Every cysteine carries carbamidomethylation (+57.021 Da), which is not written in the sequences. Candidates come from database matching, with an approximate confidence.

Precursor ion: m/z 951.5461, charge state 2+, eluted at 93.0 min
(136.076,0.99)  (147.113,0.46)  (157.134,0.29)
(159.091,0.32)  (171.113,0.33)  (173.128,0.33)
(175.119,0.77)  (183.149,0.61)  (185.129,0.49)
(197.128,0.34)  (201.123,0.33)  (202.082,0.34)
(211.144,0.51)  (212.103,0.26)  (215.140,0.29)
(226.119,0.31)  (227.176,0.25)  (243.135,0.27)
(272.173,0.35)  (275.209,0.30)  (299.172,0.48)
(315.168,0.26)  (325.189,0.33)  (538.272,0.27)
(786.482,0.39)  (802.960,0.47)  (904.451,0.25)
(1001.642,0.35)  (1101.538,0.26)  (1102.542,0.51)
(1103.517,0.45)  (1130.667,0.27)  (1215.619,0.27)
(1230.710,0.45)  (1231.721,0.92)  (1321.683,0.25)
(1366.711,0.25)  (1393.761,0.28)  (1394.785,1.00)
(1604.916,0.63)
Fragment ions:
* 136.08 = Imm-Y
* 185.13 = b2
* 299.17 = b3
* 147.11 = y1
* 1230.71 = y10
* 325.19 = internal NPL
* 159.09 = Imm-W
* 275.21 = y2
* 157.13 = a2
Plausible peptides:
* LANPLYTEWILEAIKK - 0.90
Modifications: none
Calculated mass: 1901.0662 Da
Precursor error: +6.0 ppm
Intensity explained: 25%
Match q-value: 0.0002
Order not fixed by the main ion series: L1-A2, P4-Y6, T7-I14

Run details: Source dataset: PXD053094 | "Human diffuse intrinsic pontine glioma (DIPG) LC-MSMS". The specimen is from Homo sapiens. Sample details: material: anti-Flag immunoprecipitate from whole-cell lysate; extract: Flag affinity pull-down, SDS-PAGE gel bands. Peptides were produced with trypsin as the protease. For these measurements the instrument was Q Exactive HF and fragmentation was done by HCD.